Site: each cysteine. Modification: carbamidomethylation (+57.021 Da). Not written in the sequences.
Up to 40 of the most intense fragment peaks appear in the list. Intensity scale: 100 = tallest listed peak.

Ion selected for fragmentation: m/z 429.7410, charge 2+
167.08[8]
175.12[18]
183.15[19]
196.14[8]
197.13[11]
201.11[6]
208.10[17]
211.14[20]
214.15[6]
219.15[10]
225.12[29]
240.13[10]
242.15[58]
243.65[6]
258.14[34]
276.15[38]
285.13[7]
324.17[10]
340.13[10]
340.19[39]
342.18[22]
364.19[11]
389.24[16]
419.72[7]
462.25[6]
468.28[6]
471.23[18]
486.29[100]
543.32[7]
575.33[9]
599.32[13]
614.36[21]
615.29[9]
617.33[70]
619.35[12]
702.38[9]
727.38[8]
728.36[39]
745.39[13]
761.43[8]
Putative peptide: LQMPLEK - secure
PTMs: none
Elemental formula: C38H67N9O11S
Theoretical neutral mass: 857.4681 Da
Precursor error: -0.7 ppm
Order taken from the database: E6-K7
Fragment ions:
167.08[8] "unknown"
175.12[18] "unknown"
183.15[19] "int. PL-CO"
196.14[8] "unknown"
197.13[11] "unknown"
201.11[6] "unknown"
208.10[17] "unknown"
211.14[20] "int. PL"
214.15[6] "a2+"
219.15[10] "unknown"
225.12[29] "b2-NH3+"
240.13[10] "unknown"
242.15[58] "b2+"
243.65[6] "y4++"
258.14[34] "y2-H2O+"
276.15[38] "y2+"
285.13[7] "unknown"
324.17[10] "unknown"
340.13[10] "unknown"
340.19[39] "int. PLE"
342.18[22] "int. MPL"
364.19[11] "y6-H2O++"
389.24[16] "y3+"
419.72[7] "unknown"
462.25[6] "unknown"
468.28[6] "y4-H2O+"
471.23[18] "int. MPLE"
486.29[100] "y4+"
543.32[7] "unknown"
575.33[9] "unknown"
599.32[13] "y5-H2O+"
614.36[21] "unknown"
615.29[9] "unknown"
617.33[70] "y5+"
619.35[12] "unknown"
702.38[9] "unknown"
727.38[8] "y6-H2O+"
728.36[39] "y6-NH3+"
745.39[13] "y6+"
761.43[8] "unknown"

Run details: Species in the dataset: Alteromonas macleodii and Ruegeria pomeroyi DSS-3. Experimental condition: strain: DSS-3; material: cells; medium: acetate. The proteins were cleaved with trypsin. Tandem mass spectra were obtained on Orbitrap Fusion.